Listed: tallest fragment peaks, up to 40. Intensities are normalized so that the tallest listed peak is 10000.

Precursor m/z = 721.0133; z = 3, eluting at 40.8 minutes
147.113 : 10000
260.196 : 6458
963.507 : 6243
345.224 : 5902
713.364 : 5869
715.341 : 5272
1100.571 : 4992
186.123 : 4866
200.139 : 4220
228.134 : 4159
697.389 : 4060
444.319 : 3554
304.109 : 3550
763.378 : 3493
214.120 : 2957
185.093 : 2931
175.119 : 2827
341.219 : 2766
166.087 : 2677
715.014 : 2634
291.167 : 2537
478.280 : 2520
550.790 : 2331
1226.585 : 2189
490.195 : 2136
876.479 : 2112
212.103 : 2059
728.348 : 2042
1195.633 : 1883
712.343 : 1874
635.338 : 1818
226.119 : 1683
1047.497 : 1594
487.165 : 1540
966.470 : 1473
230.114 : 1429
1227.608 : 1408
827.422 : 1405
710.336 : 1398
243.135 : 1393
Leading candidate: QTYDKFDTNMRSDDALLK
Certainty: very likely
Modifications: none
Elemental formula: C92H145N25O33S
Share of listed intensity explained: 32%
Bond coverage: 6 of 17
Observed mass: 2160.018 Da
Annotated peaks: 147.113 is y1, 260.196 is y2, 444.319 is y4, 763.378 is y13++, 827.422 is y14++, 966.470 is y16++, 230.114 is b2, 212.103 is b2-H2O, 490.195 is b4-H2O, 715.014 is parent-H2O+++, 715.341 is parent-NH3+++

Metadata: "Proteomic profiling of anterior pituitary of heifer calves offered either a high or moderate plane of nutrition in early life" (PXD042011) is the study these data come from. Sample organism: Bos taurus. The sample: material: anterior pituitary; time: 21 weeks of age. Digestion enzyme: trypsin. Instrument: Q Exactive HF; fragmentation: HCD.